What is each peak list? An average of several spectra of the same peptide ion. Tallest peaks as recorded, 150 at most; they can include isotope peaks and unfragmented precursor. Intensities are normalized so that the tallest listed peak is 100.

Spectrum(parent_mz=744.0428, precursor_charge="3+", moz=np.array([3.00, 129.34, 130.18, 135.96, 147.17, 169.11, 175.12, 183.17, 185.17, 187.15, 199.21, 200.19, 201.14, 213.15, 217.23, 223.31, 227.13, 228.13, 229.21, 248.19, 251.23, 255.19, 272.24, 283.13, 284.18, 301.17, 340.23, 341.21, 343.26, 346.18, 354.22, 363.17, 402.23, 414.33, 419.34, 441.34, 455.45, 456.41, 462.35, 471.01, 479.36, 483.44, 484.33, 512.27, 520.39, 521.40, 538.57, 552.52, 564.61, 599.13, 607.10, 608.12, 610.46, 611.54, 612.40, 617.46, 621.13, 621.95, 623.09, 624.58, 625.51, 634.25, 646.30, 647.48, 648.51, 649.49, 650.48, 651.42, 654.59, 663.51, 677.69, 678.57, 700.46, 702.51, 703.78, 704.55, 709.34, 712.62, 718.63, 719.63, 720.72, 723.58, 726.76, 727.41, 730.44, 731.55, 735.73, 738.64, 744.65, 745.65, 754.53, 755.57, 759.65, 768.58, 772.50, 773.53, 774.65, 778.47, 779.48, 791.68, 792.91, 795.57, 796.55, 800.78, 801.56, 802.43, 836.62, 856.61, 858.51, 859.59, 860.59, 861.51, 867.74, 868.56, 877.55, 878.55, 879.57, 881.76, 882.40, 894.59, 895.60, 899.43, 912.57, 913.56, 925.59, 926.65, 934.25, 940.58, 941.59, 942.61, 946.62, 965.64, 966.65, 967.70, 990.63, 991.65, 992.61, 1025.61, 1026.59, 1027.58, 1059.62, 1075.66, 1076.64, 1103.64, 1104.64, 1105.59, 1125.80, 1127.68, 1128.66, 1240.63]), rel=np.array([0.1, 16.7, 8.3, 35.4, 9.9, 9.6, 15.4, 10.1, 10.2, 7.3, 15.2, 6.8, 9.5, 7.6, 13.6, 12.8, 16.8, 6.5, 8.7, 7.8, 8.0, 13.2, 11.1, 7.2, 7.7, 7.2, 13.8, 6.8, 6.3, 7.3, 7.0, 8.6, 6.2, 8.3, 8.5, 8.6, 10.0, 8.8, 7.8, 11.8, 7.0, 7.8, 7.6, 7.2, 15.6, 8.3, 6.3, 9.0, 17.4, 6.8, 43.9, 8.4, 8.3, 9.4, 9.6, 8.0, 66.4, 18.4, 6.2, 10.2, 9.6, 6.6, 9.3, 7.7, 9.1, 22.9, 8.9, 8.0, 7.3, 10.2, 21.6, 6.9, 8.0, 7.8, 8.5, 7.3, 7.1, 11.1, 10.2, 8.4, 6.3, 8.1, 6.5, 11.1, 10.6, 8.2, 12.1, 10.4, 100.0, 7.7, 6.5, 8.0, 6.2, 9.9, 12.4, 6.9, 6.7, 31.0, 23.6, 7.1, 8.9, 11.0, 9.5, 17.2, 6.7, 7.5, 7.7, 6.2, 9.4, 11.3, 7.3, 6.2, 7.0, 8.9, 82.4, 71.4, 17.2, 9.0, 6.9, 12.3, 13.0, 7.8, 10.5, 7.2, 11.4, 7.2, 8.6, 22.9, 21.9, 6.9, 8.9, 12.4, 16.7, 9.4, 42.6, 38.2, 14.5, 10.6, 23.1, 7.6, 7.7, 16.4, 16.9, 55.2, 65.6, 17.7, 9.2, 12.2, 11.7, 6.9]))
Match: SEDERIPLYHIVEETFPR
How sure: 0.99
Could also be: n/a
Order taken from the database: S1-E2, D3-I6, P7-L8
Peak identities: 175.12 y1, 199.21 b2-H2O, 217.23 b2, 255.19 y2-NH3, 272.24 y2, 402.23 y3-NH3, 414.33 b7^2 or b10^3, 419.34 y3, 471.01 b8^2, 520.39 y4, 552.52 b9^2, 564.61 y9^2, 621.13 b10^2, 649.49 y5, 650.48 y5 13C, 677.69 b11^2, 730.44 b6, 778.47 y6, 791.68 b13^2, 877.55 y7, 940.58 b8, 990.63 y8, 1103.64 b9, 1127.68 y9, 1240.63 b10

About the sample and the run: The sample derives from Zea mays. Fragment ions were generated by HCD. Expect fragment mass errors of up to 0.5 m/z.